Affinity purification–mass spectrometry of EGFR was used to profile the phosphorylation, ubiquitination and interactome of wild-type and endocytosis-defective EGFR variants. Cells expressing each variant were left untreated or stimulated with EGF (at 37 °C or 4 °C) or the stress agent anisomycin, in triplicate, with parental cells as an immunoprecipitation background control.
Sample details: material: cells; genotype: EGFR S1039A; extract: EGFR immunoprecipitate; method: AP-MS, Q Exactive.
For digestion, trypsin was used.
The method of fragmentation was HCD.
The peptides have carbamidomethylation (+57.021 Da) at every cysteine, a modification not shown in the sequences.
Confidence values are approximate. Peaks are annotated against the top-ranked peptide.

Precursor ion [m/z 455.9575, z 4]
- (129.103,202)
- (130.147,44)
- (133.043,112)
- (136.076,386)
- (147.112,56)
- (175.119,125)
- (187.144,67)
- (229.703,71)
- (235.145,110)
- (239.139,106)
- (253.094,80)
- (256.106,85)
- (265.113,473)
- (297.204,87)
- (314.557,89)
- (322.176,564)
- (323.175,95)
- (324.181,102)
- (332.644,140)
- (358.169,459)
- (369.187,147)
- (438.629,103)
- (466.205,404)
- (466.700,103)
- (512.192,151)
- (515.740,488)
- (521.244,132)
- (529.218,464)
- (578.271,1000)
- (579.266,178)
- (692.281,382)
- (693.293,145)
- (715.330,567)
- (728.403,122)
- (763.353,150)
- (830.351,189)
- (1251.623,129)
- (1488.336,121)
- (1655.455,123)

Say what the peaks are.
ion	m/z
a1	133.043
imm. Y	136.076
y1	175.119
DH internal	253.094
b4-H2O++	256.106
b4++	265.113
y6++	358.169
PRN(deam) internal	369.187
y8++	466.205
b4-NH3	512.192
y9++	515.740
b4	529.218
y5	578.271
b5	692.281
y6	715.330
y7	830.351

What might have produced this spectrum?
CPRN(deam)YVVTDHGSCVR - 99%